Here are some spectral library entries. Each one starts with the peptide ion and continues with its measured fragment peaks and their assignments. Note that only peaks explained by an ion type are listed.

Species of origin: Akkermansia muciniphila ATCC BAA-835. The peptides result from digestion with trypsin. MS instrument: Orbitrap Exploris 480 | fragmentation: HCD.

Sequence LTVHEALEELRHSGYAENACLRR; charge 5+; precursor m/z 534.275
pk 110.071 2189 <immonium H> | pk 136.076 1648 <immonium Y> | pk 187.144 2203 <a2> | pk 431.224 1465 <y7 2+> | pk 466.740 3324 <y8 2+> | pk 471.637 1476 <y20 5+>
pk 548.271 2125 <y9 2+> | pk 549.281 5802 <y14 3+> | pk 576.783 1571 <y10 2+> | pk 592.297 4378 <y15 3+> | pk 635.311 9328 <y16 3+> | pk 651.344 2354 <b6>
pk 673.006 2731 <y17 3+> | pk 696.685 5330 <y18 3+> | pk 739.700 9999 <y19 3+> | pk 785.388 3027 <y20 3+> | pk 785.721 4784 <y20 3+ iso1>
Reliability: 99%

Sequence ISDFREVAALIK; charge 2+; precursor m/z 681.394
pk 129.102 3563 <y1-H2O> | pk 130.086 1639 <y1-NH3> | pk 143.118 475 <int(VA-CO)> | pk 147.113 4369 <y1> | pk 171.113 469 <int(VA)> | pk 260.197 3025 <y2>
pk 373.283 567 <y3> | pk 495.256 744 <b9 2+> | pk 523.821 4156 <y9 2+> | pk 551.796 450 <b10 2+> | pk 624.851 473 <y11 2+> | pk 672.383 495 <precursor-H2O 2+>
pk 847.434 387 <b7> | pk 918.465 1203 <b8> | pk 961.511 366 <a9> | pk 989.504 6391 <b9> | pk 1074.591 1799 <a10> | pk 1102.587 9999 <b10>
pk 1187.673 1216 <a11> | pk 1215.670 3342 <b11>
Reliability: 99%